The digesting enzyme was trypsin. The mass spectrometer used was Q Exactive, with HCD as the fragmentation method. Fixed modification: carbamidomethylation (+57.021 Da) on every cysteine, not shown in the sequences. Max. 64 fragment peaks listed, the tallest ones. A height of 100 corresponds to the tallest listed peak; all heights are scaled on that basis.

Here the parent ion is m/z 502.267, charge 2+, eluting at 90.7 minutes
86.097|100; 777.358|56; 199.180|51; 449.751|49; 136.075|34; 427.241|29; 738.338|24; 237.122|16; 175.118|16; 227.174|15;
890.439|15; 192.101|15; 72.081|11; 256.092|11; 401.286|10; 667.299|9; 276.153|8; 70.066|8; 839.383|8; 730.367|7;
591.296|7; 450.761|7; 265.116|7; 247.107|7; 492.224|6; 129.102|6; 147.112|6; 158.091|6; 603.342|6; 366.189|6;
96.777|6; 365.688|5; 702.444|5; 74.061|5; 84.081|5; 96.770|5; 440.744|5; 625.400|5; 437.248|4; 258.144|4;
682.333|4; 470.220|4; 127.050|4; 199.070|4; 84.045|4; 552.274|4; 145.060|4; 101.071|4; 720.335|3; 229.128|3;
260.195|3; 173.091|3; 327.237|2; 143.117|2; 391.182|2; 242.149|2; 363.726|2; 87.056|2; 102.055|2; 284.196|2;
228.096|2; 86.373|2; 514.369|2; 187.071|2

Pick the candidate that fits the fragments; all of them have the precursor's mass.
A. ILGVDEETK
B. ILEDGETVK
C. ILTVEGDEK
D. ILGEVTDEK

Option D. A count of matched b and y ions gives 6 for A, 4 for B, 6 for C and 10 for D.

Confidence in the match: very high, 99%
Marked peaks:
m/z 72.081: Imm-V
m/z 74.061: Imm-T
m/z 84.045: Imm-E-H2O
m/z 84.081: Imm-K-NH3
m/z 86.097: Imm-L/I
m/z 102.055: Imm-E
m/z 129.102: y1-H2O
m/z 147.112: y1
m/z 187.071: int. GE
m/z 199.180: a2
m/z 227.174: b2
m/z 258.144: y2-H2O
m/z 276.153: y2
m/z 284.196: b3
m/z 391.182: y3
m/z 492.224: y4
m/z 591.296: y5
m/z 720.335: y6
m/z 777.358: y7
m/z 890.439: y8